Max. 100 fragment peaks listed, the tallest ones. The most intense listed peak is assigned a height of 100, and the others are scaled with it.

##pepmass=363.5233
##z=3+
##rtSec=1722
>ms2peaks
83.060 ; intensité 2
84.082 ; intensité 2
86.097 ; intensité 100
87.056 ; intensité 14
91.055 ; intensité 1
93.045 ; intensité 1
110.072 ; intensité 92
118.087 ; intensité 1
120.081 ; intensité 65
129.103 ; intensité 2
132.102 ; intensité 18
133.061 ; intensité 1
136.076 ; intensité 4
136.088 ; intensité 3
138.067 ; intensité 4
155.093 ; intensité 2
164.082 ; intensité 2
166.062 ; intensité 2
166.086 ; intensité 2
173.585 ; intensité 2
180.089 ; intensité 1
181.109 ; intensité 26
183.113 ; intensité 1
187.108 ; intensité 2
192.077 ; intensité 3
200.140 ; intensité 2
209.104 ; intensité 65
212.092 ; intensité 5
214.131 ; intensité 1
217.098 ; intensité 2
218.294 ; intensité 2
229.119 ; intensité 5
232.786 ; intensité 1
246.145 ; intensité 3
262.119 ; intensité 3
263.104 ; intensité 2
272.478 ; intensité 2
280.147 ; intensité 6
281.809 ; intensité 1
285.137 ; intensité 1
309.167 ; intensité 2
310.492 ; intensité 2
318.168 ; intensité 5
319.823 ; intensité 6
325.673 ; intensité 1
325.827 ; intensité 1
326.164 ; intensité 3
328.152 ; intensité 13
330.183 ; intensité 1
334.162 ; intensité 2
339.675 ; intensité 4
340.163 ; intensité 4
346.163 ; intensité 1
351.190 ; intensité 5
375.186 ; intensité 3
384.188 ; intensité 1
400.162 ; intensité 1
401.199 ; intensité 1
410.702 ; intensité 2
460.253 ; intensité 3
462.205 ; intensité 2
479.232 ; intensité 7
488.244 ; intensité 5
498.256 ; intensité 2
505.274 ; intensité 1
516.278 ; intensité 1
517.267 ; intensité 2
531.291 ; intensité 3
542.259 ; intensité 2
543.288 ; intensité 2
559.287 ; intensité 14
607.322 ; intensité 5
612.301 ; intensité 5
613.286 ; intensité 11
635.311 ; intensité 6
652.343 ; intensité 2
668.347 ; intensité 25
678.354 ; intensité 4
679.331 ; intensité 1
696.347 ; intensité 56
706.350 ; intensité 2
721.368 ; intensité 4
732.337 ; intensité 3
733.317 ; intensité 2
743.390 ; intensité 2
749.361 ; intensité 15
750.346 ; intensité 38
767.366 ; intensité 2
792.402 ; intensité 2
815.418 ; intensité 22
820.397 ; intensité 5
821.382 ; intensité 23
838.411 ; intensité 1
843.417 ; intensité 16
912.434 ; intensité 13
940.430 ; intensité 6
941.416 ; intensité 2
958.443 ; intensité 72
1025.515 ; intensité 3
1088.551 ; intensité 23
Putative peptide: HAHGRHFNL, 0.99
PTMs: none
Formula: C48H69N19O11
Calculated mass: 1087.5424 Da
Taxon: Homo sapiens
Residues whose order the peaks leave open: H1-A2, G4-R5
Fragment annotation: y1 = 132.102, y2 = 246.145, y6 = 743.390, b2 = 209.104, b3 = 346.163, b3++ = 173.585, b5 = 559.287, b5++ = 280.147, b6 = 696.347, b7 = 843.417, b8++ = 479.232, y2-NH3 = 229.119, b3-H2O = 328.152, b5-NH3 = 542.259, b6-H2O++ = 339.675, b6-NH3++ = 340.163, b8-NH3 = 940.430, a2 = 181.109, a3 = 318.168, a5 = 531.291, a6 = 668.347, a7 = 815.418, precursor = 1088.551, int GR = 214.131, int FN = 262.119, int HF = 285.137, int HGR = 351.190, int GRHF = 498.256, immonium L/I = 86.097, immonium N = 87.056, immonium H = 110.072, immonium F = 120.081

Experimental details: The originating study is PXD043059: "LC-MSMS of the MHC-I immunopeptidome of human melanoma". The sample was sourced from Homo sapiens. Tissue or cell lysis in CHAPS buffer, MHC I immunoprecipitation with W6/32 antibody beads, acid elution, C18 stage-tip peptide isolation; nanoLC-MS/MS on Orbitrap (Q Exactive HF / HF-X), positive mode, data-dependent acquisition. Recorded for this sample: extract: MHC class I immunoprecipitated peptides. The peptides were analyzed without enzymatic digestion.